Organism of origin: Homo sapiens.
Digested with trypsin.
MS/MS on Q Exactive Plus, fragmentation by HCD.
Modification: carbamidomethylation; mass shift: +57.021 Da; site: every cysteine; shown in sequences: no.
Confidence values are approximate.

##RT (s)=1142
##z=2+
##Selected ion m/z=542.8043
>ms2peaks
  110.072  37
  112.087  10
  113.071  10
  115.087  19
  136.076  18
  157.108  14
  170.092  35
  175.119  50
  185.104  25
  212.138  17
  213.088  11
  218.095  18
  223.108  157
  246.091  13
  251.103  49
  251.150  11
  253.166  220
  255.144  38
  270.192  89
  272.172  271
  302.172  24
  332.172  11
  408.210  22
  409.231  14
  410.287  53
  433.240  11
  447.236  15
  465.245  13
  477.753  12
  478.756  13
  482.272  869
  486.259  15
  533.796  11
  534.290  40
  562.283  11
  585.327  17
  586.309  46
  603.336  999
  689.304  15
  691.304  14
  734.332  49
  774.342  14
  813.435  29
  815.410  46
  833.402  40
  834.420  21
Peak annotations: 175.119 -> y1 +R | 272.172 -> y2 +P | 409.231 -> y3 +H | 603.336 -> y5 +PP | 302.172 -> y5^2 | 815.410 -> y7 +PD | 408.210 -> y7^2 | 486.259 -> y8^2 +R | 270.192 -> b2 +IR | 482.272 -> b4 +PD | 813.435 -> b7 +PPH | 157.108 -> y1-18 | 255.144 -> y2-17 | 586.309 -> y5-17 | 477.753 -> y8-17^2 | 253.166 -> b2-17 | 465.245 -> b4-17 | 447.236 -> b8-17^2 | 533.796 -> parent-18^2 | 534.290 -> parent-17^2 | 213.088 -> internal PD | 332.172 -> internal PPH | 110.072 -> imm(H) | 112.087 -> imm(R-17)
Top hit: IRPDPPHPR
Est. probability: 0.99
Modified residues: none
Molecular formula: C48H77N17O12
Calculated monoisotopic mass: 1083.5938 Da
Explained intensity: 82%
Cleavages seen: 6 of 8
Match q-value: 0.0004
Taxon: Homo sapiens
Peptide ends: one end was not made by the enzyme